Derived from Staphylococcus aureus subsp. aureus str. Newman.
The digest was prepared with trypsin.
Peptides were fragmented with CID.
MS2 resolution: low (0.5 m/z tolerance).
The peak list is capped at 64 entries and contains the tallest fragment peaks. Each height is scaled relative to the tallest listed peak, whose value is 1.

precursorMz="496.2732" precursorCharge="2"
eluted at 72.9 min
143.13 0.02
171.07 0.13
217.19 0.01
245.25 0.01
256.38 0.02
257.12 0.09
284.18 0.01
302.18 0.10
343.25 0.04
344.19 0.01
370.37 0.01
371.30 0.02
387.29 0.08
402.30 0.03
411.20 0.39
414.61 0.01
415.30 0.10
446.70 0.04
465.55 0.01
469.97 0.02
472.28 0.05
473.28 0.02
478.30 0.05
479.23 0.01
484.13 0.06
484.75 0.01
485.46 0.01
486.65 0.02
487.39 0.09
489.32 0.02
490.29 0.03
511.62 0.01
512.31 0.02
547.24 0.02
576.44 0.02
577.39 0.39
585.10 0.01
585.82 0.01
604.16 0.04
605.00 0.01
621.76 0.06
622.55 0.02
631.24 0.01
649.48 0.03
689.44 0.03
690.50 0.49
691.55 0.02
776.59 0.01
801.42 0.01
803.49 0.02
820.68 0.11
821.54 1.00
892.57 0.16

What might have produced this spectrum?
VAMLSFSTK(+8.01)
ID confidence: 99%

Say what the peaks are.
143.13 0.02 a2
171.07 0.13 b2
217.19 0.01 ?
245.25 0.01 ?
256.38 0.02 ?
257.12 0.09 ?
284.18 0.01 ?
302.18 0.10 b3
343.25 0.04 y3
344.19 0.01 ?
370.37 0.01 ?
371.30 0.02 ?
387.29 0.08 a4
402.30 0.03 y7-H2O(2+)
411.20 0.39 y7(2+)
414.61 0.01 ?
415.30 0.10 b4
446.70 0.04 ?
465.55 0.01 ?
469.97 0.02 ?
472.28 0.05 y4-H2O
473.28 0.02 ?
478.30 0.05 ?
479.23 0.01 ?
484.13 0.06 ?
484.75 0.01 ?
485.46 0.01 ?
486.65 0.02 ?
487.39 0.09 prec-H2O(2+)
489.32 0.02 ?
490.29 0.03 y4
511.62 0.01 ?
512.31 0.02 ?
547.24 0.02 ?
576.44 0.02 ?
577.39 0.39 y5
585.10 0.01 ?
585.82 0.01 ?
604.16 0.04 ?
605.00 0.01 ?
621.76 0.06 ?
622.55 0.02 ?
631.24 0.01 ?
649.48 0.03 b6
689.44 0.03 ?
690.50 0.49 y6
691.55 0.02 y6 iso1
776.59 0.01 ?
801.42 0.01 ?
803.49 0.02 ?
820.68 0.11 ?
821.54 1.00 y7
892.57 0.16 y8

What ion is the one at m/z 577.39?
The peak at m/z 577.39 comes from y5, that is, the last 5 residues (SFSTK), charge 1+.

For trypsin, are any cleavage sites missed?
Missed sites: 0.

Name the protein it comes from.
Phosphate acetyltransferase (pta, P65862), residues 198 to 206.

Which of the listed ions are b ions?
b2, b3, b4 and b6.